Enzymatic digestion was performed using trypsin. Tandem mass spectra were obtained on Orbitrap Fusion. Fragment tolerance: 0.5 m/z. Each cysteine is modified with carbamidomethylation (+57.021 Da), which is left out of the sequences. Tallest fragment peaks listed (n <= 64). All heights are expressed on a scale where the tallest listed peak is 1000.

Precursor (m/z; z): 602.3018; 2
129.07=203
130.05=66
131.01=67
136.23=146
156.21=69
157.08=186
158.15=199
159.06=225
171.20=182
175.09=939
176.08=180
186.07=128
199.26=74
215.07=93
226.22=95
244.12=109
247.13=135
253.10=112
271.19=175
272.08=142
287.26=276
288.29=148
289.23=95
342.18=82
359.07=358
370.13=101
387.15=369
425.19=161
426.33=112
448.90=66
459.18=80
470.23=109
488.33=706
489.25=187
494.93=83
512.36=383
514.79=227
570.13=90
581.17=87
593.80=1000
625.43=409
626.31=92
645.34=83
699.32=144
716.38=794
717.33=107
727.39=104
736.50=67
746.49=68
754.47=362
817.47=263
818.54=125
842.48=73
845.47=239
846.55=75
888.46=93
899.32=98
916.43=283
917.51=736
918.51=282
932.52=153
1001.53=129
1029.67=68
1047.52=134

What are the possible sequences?
RDDTLDEAIR (confidence 0.99)

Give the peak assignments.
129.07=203 a1
130.05=66 none
131.01=67 none
136.23=146 none
156.21=69 none
157.08=186 y1-H2O
158.15=199 y1-NH3
159.06=225 none
171.20=182 none
175.09=939 y1
176.08=180 none
186.07=128 none
199.26=74 none
215.07=93 none
226.22=95 none
244.12=109 a2
247.13=135 none
253.10=112 none
271.19=175 y2-NH3
272.08=142 none
287.26=276 none
288.29=148 none
289.23=95 none
342.18=82 none
359.07=358 none
370.13=101 b3-NH3
387.15=369 b3
425.19=161 none
426.33=112 none
448.90=66 none
459.18=80 none
470.23=109 b4-H2O
488.33=706 y4
489.25=187 y4+i
494.93=83 none
512.36=383 none
514.79=227 none
570.13=90 none
581.17=87 none
593.80=1000 none
625.43=409 none
626.31=92 none
645.34=83 none
699.32=144 b6-NH3
716.38=794 y6
717.33=107 y6+i
727.39=104 none
736.50=67 none
746.49=68 none
754.47=362 none
817.47=263 y7
818.54=125 y7+i
842.48=73 none
845.47=239 b7
846.55=75 b7+i
888.46=93 a8
899.32=98 b8-NH3
916.43=283 b8
917.51=736 none
918.51=282 none
932.52=153 y8
1001.53=129 a9
1029.67=68 none
1047.52=134 y9

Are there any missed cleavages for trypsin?
Missed sites: 1, after R1.

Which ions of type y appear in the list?
y1, y4, y6, y7, y8 and y9.

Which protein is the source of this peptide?
PLP-dependent aminotransferases (MSMEG_5725, A0R470), residues 373 to 382.